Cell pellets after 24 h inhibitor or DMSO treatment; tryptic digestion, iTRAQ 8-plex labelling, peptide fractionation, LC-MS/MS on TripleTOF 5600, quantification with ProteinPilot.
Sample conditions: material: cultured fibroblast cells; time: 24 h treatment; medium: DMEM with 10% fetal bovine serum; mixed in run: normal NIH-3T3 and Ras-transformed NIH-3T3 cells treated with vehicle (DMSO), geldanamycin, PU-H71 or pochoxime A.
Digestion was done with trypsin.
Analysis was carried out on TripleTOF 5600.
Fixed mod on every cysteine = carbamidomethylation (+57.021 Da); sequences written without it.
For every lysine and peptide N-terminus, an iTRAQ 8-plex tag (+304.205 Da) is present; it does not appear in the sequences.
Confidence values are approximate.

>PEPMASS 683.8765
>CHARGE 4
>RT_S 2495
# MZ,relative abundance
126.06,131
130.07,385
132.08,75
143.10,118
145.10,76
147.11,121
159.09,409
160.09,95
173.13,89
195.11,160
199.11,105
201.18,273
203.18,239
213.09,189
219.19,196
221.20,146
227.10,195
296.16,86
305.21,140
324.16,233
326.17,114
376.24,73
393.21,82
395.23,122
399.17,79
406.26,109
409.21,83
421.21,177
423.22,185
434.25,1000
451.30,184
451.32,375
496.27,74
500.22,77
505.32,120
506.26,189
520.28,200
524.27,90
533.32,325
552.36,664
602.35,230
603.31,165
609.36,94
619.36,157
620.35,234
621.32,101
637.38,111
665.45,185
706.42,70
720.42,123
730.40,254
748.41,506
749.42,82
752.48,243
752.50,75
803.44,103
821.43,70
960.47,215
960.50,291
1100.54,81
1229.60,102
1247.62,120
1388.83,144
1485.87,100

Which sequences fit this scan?
1. EVSQPDWTPPPEVTLSLTK (almost certain)

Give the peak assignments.
W immonium (159.09); int(PP) (195.11); int(TP) (199.11); int(PD) (213.09); int(PE) (227.10); int(TPP) (296.16); intact tag (305.21); int(PPE) (324.16); int(TPPP) (393.21); a1 (406.26); int(PPEV) (423.22); b1 (434.25); y1 (451.32); a2 (505.32); int(PPPEV) (520.28); int(PPEVT) (524.27); b2 (533.32); y2 (552.36); b3-H2O (602.35); b3 (620.35); y9-H2O++ (637.38); y3 (665.45); a4 (720.42); b4-H2O (730.40); b4 (748.41); y4 (752.48); b6 (960.50); b8-H2O (1229.60); b8 (1247.62); y10 (1388.83); y11 (1485.87)